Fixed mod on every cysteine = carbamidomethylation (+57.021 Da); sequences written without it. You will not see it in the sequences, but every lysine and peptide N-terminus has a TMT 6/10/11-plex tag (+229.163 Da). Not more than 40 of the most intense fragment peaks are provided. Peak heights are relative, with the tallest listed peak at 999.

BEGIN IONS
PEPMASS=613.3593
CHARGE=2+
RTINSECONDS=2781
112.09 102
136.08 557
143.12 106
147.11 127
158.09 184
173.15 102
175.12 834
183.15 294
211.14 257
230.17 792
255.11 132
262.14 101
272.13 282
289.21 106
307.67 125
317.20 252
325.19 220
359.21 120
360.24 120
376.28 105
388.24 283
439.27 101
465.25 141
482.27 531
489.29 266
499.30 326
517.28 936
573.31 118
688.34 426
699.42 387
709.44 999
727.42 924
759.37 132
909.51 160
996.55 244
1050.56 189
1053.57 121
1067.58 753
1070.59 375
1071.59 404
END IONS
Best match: SAEPLPLNR
Estimated confidence: very high, 99%
Competing matches: none close
Modified residues: only the fixed ones | Formula: C51[13C]4H93N14[15N]O16 | Precursor mass error: +0.9 ppm | Intensity explained: 65% | Bond coverage: 5 of 8 | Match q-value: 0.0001 | Observed mass: 1224.704 Da | Order taken from the database: P4-L5, P6-N8
Peak identities: y6 (709.44), b3 (517.28), b5 (727.42), y1 (175.12), tag ion (230.17), y4-NH3 (482.27), a5 (699.42), y4 (499.30), int PL-CO (183.15), b2 (388.24), y2-NH3 (272.13), a3 (489.29), int PL (211.14), b1 (317.20), int PLN (325.19), y1-NH3 (158.09), y8 (909.51), a2 (360.24), a1 (289.21), immonium R-NH3 (112.09)

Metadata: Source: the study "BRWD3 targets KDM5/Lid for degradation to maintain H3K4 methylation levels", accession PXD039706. Taxonomy: Drosophila melanogaster. Digestion protease: trypsin. Run on Orbitrap Fusion, fragmented with HCD.